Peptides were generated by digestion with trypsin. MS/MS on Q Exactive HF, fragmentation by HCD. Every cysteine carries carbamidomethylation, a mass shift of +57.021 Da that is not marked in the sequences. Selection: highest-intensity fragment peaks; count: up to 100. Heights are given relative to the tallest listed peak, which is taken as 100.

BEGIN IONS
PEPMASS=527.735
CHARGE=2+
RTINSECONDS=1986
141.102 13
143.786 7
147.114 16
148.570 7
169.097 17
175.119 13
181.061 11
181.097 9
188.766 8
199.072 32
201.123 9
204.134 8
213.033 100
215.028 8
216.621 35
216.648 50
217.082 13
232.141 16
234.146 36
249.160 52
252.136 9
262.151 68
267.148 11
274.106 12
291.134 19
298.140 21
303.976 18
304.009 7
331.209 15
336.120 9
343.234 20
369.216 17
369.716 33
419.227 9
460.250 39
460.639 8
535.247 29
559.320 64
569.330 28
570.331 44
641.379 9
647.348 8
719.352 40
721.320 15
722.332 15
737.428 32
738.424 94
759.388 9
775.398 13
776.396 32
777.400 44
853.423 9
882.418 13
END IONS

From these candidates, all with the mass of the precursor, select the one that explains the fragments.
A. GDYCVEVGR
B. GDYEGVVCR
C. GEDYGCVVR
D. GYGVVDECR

A.

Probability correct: 0.99
Annotation: y1 175.119, y2 232.141, y3 331.209, b3 336.120, y4 460.250, y5 559.320, y6 719.352, y7 882.418